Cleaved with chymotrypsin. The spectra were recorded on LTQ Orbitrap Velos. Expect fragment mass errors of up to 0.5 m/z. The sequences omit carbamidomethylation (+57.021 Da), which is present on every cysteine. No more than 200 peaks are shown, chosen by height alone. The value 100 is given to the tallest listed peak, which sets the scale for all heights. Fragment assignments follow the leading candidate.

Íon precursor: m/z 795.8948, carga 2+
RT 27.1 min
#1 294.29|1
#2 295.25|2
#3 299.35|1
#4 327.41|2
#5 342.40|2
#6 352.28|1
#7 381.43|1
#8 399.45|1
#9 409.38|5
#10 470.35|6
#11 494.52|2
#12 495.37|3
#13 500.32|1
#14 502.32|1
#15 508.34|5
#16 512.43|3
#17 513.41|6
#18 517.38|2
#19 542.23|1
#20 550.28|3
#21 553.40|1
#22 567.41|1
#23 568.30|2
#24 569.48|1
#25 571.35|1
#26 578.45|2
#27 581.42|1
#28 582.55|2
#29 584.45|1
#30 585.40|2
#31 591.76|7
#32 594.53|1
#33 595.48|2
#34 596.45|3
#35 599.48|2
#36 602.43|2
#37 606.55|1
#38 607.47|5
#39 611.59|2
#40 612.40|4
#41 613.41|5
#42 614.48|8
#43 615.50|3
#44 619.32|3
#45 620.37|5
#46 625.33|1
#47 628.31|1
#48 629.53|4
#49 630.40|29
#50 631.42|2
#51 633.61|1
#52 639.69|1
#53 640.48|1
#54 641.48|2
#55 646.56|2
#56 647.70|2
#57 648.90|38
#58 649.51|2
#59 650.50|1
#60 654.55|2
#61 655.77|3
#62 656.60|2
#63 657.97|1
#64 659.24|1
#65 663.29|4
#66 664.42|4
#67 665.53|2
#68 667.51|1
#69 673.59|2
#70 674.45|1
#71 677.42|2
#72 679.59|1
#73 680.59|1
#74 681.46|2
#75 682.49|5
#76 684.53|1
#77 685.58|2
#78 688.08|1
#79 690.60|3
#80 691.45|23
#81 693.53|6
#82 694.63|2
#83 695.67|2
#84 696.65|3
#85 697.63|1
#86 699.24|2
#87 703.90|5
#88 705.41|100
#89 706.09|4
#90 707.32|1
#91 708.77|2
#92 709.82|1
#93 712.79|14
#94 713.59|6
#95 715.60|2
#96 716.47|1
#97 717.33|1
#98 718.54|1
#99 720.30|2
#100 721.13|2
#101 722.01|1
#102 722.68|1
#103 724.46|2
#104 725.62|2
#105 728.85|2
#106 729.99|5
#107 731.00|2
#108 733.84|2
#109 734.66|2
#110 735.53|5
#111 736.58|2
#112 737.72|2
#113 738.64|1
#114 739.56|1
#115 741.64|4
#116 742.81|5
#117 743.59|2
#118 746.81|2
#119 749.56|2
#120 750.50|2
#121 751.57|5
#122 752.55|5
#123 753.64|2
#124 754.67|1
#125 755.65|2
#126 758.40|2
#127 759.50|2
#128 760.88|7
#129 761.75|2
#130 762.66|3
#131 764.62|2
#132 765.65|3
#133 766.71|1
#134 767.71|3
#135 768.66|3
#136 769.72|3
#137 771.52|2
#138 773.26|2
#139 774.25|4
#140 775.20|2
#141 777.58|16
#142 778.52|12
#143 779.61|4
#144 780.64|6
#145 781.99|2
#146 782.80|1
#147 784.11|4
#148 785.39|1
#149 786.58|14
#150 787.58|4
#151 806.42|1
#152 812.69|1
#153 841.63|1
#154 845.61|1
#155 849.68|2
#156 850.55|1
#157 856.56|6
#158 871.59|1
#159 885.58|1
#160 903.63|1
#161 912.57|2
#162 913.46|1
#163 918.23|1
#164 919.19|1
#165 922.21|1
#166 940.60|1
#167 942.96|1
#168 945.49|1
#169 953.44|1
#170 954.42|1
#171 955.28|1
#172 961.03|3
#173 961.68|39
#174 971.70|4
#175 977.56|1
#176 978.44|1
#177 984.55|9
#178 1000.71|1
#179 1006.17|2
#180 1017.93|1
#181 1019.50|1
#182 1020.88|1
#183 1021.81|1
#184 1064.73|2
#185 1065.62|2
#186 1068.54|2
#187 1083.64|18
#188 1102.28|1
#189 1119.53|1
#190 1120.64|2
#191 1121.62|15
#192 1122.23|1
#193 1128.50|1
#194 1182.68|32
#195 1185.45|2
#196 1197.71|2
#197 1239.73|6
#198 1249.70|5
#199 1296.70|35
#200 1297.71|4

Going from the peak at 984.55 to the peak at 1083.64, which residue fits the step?
The interval measures 99.09 and matches valine (V), residue mass 99.07.

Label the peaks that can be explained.
961.68 -> y_9 | 1296.70 -> b_12 | 1182.68 -> b_10 | 630.40 -> b_5 | 1083.64 -> b_9 | 1121.62 -> y_10 | 984.55 -> b_8 | 1239.73 -> b_11 | 470.35 -> b_4 | 856.56 -> b_7 | 409.38 -> y_4 | 613.41 -> b_5-NH3 | 1249.70 -> y_11 | 508.34 -> y_5 | 735.53 -> y_7 | 607.47 -> y_6 | 612.40 -> b_5-H2O | 1297.71 -> b_12 M+1 | 631.42 -> b_5 M+1 | 736.58 -> y_7 M+1

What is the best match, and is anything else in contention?
VEIQCPEQVVGGIY - confident, 99%